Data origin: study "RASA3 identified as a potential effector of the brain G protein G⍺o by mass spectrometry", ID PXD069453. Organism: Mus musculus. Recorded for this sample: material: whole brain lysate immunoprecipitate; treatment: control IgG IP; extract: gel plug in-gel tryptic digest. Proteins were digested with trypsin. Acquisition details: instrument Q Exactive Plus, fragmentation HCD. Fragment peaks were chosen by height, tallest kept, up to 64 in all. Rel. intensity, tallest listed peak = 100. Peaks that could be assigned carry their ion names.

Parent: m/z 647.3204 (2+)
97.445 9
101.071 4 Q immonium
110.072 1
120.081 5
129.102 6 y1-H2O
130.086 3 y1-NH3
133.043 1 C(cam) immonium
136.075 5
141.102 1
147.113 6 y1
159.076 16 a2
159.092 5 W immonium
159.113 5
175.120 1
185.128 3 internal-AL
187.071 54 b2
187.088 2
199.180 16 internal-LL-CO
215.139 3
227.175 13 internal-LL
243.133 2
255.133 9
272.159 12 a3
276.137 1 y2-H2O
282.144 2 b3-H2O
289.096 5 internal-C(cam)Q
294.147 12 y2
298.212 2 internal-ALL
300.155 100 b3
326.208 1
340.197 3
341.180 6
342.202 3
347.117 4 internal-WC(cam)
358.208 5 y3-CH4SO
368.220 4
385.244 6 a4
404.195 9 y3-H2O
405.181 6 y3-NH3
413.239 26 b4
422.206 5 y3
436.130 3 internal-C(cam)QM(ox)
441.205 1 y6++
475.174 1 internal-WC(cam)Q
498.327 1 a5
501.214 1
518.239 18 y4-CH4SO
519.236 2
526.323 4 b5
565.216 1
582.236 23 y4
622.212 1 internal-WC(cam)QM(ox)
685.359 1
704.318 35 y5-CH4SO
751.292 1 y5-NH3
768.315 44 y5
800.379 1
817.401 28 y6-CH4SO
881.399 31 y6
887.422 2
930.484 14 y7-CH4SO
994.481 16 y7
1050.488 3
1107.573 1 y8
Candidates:
1) DALLLWC(cam)QM(ox)K	very strong, 99%
Mods: carbamidomethylation on C7 and oxidation on M9 | Error: +0.4 ppm | Backbone bonds with an ion: 8 of 9 | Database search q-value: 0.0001 | Observed mass: 1292.626 Da